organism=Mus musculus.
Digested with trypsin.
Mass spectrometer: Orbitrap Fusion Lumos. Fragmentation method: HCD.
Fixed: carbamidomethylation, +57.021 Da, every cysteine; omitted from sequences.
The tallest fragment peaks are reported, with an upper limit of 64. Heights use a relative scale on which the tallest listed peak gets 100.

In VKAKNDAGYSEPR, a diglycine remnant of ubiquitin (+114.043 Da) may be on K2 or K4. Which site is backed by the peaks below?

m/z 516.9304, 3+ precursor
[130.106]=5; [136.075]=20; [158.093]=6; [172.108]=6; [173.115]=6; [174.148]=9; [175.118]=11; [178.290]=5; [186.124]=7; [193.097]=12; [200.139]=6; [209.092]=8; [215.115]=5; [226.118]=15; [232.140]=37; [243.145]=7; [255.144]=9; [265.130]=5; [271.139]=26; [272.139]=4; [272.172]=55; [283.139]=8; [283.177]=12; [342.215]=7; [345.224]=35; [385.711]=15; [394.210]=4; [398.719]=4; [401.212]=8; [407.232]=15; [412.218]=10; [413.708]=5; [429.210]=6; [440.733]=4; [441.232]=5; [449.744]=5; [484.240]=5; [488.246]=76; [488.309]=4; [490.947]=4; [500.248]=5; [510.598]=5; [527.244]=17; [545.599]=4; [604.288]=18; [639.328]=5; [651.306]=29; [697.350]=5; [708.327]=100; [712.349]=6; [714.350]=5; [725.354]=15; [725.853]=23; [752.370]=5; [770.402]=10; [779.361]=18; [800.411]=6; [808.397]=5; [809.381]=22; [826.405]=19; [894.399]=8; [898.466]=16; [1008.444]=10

On the basis of b2 at 342.215 and y11^2+ at 604.288, the site that fits is K2, not K4. K2 is the modified position, so the peptide reads VK(+114.04)AKNDAGYSEPR.

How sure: 0.99
Peaks accounted for:
y6	708.327
y4	488.246
y2	272.172
y5	651.306
y12^2+ isotope	725.853
Imm-Y	136.075
y11^2+	604.288
y7	779.361
b8	898.466
b6^2+	385.711
y12^2+	725.354
y1	175.118
b6	770.402
y9	1008.444
b7-18^2+	412.218
y2-17	255.144
y8	894.399
y3	401.212
b2	342.215
internal-KN	243.145
internal-AK	200.139
internal-AKND	429.210
y1-17	158.093
b8^2+	449.744
b8-17^2+	441.232
b8-18^2+	440.733